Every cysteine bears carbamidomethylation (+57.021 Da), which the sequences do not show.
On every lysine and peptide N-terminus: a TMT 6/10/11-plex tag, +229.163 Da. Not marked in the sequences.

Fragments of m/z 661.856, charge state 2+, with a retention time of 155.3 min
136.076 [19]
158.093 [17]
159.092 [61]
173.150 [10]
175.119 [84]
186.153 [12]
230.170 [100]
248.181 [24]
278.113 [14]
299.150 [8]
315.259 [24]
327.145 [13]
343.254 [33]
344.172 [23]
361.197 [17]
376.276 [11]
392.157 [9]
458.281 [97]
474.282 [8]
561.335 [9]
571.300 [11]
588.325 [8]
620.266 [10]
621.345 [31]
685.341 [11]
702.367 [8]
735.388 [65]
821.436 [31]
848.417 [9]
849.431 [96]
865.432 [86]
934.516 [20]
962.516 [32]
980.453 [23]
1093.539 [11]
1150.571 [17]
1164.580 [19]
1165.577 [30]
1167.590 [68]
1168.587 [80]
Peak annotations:
mz,ion
136.076,Y immonium
158.093,y1-NH3
159.092,W immonium
175.119,y1
230.170,cleaved tag
278.113,int(YN)
315.259,a1
343.254,b1
344.172,y2-NH3
361.197,y2
392.157,int(YNN)
458.281,b2
474.282,y3
571.300,y4-NH3
588.325,y4
621.345,b3
685.341,y5-NH3
702.367,y5
735.388,b4
821.436,a5
849.431,b5
865.432,y6
934.516,a6
962.516,b6
980.453,y7
Leading candidate: LDYNNLWR
P(correct): 0.99
Modifications: only the fixed ones
Chemical formula: C58[13C]4H92N15[15N]O16
Monoisotopic mass: 1321.6982 Da
Protein match: Amine oxidase [flavin-containing] A (MAOA, P21397)
Protein positions: 122-129
Protein's organism: Homo sapiens

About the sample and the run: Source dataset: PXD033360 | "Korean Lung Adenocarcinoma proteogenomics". The specimen is from Homo sapiens. Sample details: material: lung tissue; clinical group: never-smoker lung adenocarcinoma without EGFR or ALK alteration; extract: tryptic peptides, high-pH reversed-phase fraction, global proteome; fraction: 11. Proteolytic enzyme: trypsin. These are HCD spectra acquired on Q Exactive.